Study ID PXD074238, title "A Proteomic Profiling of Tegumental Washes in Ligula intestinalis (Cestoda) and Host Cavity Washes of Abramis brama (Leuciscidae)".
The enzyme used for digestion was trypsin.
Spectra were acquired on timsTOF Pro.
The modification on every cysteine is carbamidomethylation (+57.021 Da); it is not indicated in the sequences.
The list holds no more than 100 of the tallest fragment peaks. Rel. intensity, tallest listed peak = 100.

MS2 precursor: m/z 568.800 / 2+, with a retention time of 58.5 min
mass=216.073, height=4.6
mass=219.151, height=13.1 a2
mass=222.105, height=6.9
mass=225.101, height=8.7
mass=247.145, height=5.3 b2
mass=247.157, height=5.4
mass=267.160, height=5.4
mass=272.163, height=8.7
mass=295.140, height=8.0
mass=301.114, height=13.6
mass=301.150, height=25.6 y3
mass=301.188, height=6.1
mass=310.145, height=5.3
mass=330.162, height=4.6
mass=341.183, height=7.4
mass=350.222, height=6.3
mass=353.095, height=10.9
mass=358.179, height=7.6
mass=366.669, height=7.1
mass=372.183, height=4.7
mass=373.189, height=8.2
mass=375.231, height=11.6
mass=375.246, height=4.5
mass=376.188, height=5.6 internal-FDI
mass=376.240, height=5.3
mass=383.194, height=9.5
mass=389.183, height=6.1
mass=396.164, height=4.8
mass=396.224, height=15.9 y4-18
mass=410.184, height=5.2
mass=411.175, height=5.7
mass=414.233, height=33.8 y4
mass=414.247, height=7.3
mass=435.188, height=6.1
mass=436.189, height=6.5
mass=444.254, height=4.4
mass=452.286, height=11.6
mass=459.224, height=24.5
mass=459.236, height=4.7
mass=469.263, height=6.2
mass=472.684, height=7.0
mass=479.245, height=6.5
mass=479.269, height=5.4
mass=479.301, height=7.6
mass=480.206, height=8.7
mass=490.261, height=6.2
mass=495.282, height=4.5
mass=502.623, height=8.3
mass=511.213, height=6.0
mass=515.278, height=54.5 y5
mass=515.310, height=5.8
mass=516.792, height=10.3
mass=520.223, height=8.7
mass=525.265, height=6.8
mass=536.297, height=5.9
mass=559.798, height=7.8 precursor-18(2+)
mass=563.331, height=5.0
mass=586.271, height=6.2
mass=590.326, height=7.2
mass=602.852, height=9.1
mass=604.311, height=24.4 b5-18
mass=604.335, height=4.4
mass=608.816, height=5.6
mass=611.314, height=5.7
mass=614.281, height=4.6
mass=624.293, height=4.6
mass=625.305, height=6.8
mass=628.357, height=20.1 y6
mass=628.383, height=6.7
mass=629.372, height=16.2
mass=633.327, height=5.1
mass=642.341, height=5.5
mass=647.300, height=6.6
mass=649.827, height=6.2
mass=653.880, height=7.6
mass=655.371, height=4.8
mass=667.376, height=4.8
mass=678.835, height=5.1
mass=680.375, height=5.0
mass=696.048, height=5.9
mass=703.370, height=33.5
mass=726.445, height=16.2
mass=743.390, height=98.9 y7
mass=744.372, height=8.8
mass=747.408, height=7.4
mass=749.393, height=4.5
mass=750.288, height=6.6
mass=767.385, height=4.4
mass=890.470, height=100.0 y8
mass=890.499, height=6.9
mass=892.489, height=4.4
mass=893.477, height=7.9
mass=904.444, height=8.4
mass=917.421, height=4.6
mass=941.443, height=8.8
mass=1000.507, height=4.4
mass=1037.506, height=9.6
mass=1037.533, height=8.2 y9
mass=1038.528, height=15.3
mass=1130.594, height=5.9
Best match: VFFDITID[Dehydrated]GK
Confidence in the match: 85%
Close rivals: n/a
PTMs: dehydration on D8 | Elemental formula: C55H81N11O15 | Theoretical neutral mass: 1135.5914 Da | Explained intensity: 39% | Bond coverage: 7 of 9